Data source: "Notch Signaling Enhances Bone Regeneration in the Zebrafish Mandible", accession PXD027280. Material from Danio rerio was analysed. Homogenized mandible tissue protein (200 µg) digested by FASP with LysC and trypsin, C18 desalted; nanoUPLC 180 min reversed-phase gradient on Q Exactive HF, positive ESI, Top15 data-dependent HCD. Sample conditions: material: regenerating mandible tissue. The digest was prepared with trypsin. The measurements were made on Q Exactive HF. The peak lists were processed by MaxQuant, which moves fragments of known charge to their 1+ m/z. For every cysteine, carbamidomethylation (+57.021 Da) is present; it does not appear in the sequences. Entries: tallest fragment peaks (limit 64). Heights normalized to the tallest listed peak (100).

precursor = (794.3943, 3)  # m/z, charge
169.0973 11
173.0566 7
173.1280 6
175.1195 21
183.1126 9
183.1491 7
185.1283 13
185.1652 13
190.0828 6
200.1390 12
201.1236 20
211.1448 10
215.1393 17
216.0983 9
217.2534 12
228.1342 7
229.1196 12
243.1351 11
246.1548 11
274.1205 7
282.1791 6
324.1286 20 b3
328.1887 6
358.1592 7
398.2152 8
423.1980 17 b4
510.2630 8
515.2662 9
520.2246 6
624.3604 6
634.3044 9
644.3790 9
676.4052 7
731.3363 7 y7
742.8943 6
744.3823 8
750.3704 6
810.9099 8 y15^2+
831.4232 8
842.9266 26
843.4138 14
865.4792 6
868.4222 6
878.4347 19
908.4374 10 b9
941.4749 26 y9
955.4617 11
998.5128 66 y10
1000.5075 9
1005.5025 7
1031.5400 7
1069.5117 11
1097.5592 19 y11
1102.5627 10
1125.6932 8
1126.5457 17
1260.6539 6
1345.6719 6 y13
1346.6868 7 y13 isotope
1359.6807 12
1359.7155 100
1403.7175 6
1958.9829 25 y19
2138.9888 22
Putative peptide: GEHVPGSPFQFTVGPLGEGGFHK
Est. probability: 0.90
Molecular formula: C110H157N29O31; Calculated mass: 2380.1600 Da; Matched intensity: 25%; Bonds covered: 9 of 22; Protein: Filamin-C isoform X1 (flnca, A0AC58IZ27); Residues: 2288-2310